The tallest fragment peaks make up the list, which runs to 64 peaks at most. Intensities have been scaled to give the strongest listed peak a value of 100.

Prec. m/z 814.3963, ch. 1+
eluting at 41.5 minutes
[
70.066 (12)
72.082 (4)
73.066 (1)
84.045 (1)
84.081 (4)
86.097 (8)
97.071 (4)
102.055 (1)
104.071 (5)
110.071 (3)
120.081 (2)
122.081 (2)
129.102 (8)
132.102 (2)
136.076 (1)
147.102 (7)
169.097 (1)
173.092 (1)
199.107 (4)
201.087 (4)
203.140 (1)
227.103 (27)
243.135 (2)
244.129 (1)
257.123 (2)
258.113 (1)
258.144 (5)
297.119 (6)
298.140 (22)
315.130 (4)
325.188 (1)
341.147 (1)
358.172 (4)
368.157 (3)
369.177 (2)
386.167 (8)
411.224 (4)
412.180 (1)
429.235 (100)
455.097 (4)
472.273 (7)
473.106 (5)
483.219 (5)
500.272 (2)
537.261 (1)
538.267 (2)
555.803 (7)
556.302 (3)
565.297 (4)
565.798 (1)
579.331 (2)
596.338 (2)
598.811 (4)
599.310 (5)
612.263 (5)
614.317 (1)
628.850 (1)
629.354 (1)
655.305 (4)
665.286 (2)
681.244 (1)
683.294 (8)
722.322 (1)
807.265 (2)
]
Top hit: AEGGAPEAI 0.99
Modifications: none
Elemental formula: C34H55N9O14
Error: +2.7 ppm
Explained intensity: 69%
Organism: Homo sapiens
Residues whose order the peaks leave open: A1-E2
Assignments: y_4 (429.235); int. PE (227.103); int. APE (298.140); Imm-P (70.066); b_5 (386.167); Imm-L/I (86.097); b_8 (683.294); b_4-18 (297.119); b_6 (483.219); b_7 (612.263); b_2 (201.087); int. PE-28 (199.107); a_5 (358.172); y_4-18 (411.224); b_4 (315.130); a_8 (655.305); b_5-18 (368.157); b_8-18 (665.286); y_1 (132.102); y_5 (500.272); int. APEA (369.177); y_7 (614.317); int. AP (169.097); Imm-E-18 (84.045); y_2 (203.140); Imm-E (102.055); a_2 (173.092)

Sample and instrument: Derived from Homo sapiens. Enzyme: none (no digestion step). How were the spectra acquired? On Q Exactive, using HCD.